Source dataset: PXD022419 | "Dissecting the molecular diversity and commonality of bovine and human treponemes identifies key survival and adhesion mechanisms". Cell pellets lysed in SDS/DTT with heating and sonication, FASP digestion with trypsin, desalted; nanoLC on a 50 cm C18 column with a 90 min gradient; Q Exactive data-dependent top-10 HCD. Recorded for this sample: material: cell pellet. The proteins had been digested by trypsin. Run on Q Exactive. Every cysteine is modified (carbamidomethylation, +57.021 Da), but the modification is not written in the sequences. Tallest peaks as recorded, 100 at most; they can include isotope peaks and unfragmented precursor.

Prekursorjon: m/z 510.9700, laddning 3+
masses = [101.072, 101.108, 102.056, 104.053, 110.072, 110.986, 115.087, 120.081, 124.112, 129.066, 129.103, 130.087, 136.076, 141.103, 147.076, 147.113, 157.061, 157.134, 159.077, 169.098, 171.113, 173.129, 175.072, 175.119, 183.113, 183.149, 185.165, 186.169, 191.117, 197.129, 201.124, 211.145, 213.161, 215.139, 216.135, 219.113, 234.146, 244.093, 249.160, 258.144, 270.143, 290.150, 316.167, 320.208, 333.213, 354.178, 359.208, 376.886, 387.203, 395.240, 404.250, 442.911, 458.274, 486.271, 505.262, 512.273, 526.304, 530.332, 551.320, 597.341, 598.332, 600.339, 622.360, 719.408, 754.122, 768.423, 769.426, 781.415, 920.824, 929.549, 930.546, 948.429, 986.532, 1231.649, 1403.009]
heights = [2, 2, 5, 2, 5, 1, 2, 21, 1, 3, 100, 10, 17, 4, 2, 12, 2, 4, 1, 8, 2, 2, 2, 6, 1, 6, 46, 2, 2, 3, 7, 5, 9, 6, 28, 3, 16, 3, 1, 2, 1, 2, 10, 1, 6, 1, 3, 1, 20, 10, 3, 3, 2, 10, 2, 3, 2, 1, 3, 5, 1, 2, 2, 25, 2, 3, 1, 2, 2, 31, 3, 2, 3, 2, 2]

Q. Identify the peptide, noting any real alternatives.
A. VLSSSKPLPAFAVSK, probability 0.99

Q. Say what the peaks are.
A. imm. K = 101.108; imm. F = 120.081; y1-H2O = 129.103; y1-NH3 = 130.087; int PA-CO = 141.103; int SS-CO = 147.076; y1 = 147.113; int SS-H2O = 157.061; int PA = 169.098; int AV = 171.113; int LS-CO = 173.129; int SS = 175.072; int LS-H2O = 183.113; int PL-CO = 183.149; a2 = 185.165; a2 isotope = 186.169; int AF-CO = 191.117; int LS = 201.124; int PL = 211.145; b2 = 213.161; y2-H2O = 216.135; int AF = 219.113; y2 = 234.146; int AVS = 258.144; int AFA = 290.150; int PAF = 316.167; y3 = 333.213; int PAFA = 387.203; y4 = 404.250; int PAFAV = 486.271; int PLPAF = 526.304; y5 = 551.320; int PLPAFA = 597.341; y6 = 622.360; y7 = 719.408; y9 = 929.549; y9 isotope = 930.546

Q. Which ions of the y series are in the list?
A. y1, y2, y3, y4, y5, y6, y7 and y9.